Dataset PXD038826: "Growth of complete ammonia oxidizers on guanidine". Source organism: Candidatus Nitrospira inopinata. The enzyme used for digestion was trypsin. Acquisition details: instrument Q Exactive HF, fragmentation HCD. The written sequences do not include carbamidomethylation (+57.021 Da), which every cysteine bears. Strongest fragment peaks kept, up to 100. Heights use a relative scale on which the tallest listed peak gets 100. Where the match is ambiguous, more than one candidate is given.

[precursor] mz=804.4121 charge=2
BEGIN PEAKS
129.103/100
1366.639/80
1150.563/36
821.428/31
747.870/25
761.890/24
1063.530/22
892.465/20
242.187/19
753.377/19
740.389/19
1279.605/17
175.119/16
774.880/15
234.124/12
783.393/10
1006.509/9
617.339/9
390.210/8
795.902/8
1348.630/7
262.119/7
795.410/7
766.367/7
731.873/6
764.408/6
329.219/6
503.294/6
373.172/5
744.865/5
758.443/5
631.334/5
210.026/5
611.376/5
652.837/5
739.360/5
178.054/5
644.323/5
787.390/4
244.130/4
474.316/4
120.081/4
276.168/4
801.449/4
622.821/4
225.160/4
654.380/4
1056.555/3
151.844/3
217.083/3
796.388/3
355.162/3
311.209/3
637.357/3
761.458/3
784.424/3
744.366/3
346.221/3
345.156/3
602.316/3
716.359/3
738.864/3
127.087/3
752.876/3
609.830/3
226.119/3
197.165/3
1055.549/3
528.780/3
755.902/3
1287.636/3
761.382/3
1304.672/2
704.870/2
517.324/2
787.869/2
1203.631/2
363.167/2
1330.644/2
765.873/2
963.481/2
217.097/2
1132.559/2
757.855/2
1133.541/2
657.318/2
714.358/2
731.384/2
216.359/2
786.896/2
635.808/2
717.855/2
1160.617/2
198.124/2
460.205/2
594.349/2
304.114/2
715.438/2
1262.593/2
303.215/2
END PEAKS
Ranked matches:
- LKSESGNAGFNLNTR [almost certain, 99%]
Modified residues: none; Formula: C67H110N22O24; Monoisotopic mass: 1606.8063 Da; Error: +2.1 ppm; Matched intensity: 51%; Bonds covered: 14 of 14; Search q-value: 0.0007
Identified fragments:
1366.639 y13
1150.563 y11
821.428 y7
747.870 y14 2+
1063.530 y10
892.465 y8
242.187 b2
1279.605 y12
175.119 y1
234.124 internal-FN-CO
1006.509 y9
617.339 y5
390.210 y3
795.902 precursor-NH3 2+
1348.630 y13-H2O
262.119 internal-FN
795.410 precursor-H2O 2+
764.408 y6
329.219 b3
503.294 y4
739.360 y14-NH3 2+
787.390 b8
120.081 imm. F
276.168 y2
225.160 b2-NH3
217.083 internal-SE
311.209 b3-H2O
602.316 b6
716.359 b7
738.864 y14-H2O 2+
1132.559 y11-H2O
1133.541 y11-NH3
304.114 internal-SES